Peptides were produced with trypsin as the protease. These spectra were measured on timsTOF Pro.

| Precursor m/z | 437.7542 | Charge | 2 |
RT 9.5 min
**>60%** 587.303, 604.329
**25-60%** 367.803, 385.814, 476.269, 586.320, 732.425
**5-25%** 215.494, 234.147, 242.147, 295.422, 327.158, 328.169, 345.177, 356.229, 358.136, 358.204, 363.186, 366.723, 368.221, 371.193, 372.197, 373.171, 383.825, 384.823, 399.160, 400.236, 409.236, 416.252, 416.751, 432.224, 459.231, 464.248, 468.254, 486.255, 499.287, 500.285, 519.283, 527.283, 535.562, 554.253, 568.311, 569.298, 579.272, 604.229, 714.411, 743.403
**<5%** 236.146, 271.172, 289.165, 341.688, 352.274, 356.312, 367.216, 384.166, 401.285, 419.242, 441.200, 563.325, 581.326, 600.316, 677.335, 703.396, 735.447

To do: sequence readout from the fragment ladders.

From precursor m/z 437.7542 and charge 2+, the neutral mass comes to 873.494 Da.

y ions, from the C-terminus, starting at water plus a proton (19.018):
y2 234.147: +215.129 = possibly K + S (order not shown)
y3 363.186: +129.039 = E
y4 476.269: +113.083 = L/I
y5 604.329: +128.060 = Q
y6 732.425: +128.096 = K
Remainder from the last y ion to MH+: 142.08 = possibly A + A

From these steps alone: {142.08}KQLE{215.129}. Leu and Ile weigh the same, so both are written L.

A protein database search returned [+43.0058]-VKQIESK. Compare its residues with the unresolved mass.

[+43.0058]-V accounts for the 142.08 gap (calc. 142.074).
SK accounts for the 215.129 gap (calc. 215.127).
Peptide mass: 873.492 Da (calculated).

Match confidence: high, 85%
Marked peaks: 234.147 y2, 271.172 b2, 345.177 y3-H2O, 358.204 y6-NH3++, 363.186 y3, 366.723 y6++, 371.193 internal QIE, 476.269 y4, 499.287 internal KQIE, 586.320 y5-H2O, 587.303 y5-NH3, 604.329 y5, 714.411 y6-H2O, 732.425 y6